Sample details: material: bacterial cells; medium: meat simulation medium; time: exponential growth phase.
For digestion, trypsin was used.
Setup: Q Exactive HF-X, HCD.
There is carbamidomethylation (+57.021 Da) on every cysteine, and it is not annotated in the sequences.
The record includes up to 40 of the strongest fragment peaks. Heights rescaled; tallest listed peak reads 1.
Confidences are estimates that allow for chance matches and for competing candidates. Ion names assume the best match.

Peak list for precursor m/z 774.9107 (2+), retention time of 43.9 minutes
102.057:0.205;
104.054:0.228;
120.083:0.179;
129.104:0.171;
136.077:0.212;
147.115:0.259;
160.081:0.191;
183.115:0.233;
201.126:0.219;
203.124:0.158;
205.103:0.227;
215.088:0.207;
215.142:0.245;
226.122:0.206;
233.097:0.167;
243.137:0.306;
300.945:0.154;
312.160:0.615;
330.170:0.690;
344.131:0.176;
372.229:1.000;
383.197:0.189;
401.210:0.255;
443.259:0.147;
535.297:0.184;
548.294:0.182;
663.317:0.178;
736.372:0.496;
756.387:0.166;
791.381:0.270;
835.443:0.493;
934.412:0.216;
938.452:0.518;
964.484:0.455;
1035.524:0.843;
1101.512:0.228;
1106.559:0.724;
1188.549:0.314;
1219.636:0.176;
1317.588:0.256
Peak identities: y1 +K 147.115 | y3 +PQ 372.229 | y4 +Y 535.297 | y6 +SN 736.372 | y7 +V 835.443 | y8 +E 964.484 | y9 +A 1035.524 | y10 +A 1106.559 | b2 +LS 201.126 | b3 +E 330.170 | b4 +L 443.259 | y1-H2O 129.104 | b2-H2O 183.115 | b3-H2O 312.160 | internal-EL-CO 215.142 | internal-PQ 226.122 | internal-EL 243.137 | internal-SELA 401.210 | Imm-E 102.057 | Imm-Y 136.077
Candidates:
1. LSELAAEVSNYPQK, probability 99%
Modified residues: none
Monoisotopic mass: 1547.7831 Da
Bonds covered: 10 of 13
Order not fixed by the main ion series: L1-S2, S9-N10, P12-Q13
Probably co-isolated: MTESYFQDCQLK/2 at m/z 775.35, with b2 233.097 | y4 548.294 | y5 663.317 | y6 791.381 | y7 938.452 | y8 1101.512 | y9 1188.549 | y10 1317.588